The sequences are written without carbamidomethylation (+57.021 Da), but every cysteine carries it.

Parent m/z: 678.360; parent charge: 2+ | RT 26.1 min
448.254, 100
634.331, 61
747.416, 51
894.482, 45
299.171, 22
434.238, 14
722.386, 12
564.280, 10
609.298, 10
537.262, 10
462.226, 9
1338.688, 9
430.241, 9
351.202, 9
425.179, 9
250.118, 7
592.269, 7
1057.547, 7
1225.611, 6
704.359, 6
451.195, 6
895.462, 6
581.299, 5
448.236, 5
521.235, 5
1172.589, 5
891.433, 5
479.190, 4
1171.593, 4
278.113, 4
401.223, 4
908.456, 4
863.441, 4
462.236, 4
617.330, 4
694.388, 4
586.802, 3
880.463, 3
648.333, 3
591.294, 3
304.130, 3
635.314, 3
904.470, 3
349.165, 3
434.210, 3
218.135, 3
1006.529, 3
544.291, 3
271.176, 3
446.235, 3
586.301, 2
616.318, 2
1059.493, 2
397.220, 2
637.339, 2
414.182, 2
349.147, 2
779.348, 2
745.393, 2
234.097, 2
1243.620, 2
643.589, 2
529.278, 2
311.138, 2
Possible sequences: {"LANYFLWPFGK": 0.99}
Mods: none
Calculated mass: 1354.7074 Da
Intensity explained: 76%
Bonds covered: 7 of 10
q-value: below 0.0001
Protein: Low affinity vacuolar monovalent cation/H(+) antiporter (VNX1, P42839)
Position in protein: 286-296
Protein's organism: Saccharomyces cerevisiae
Residues whose order the peaks leave open: L1-A2, F9-K11
Annotated peaks: y4 448.254; y5 634.331; y6 747.416; y7 894.482; b3 299.171; a4 434.238; b6 722.386; b5 609.298; y4-H2O 430.241; y3 351.202; internal-NYF 425.179; internal-NY-CO 250.118; b5-NH3 592.269; y8 1057.547; y10-NH3 1225.611; y9 iso1 1172.589; b7-NH3 891.433; y9 1171.593; internal-NY 278.113; b7 908.456; b4 462.236; a6 694.388; y9^2+ iso1 586.802; b5-H2O 591.294; internal-FLWP 544.291; a3 271.176; y9^2+ 586.301; internal-LWP 397.220; internal-ANY 349.147; y8^2+ 529.278; internal-YF 311.138

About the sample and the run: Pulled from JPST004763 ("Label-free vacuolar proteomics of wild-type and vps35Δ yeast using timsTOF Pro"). The sample under study is from Saccharomyces cerevisiae. Enzyme used for proteolysis: trypsin. Tandem mass spectra were obtained on timsTOF Pro.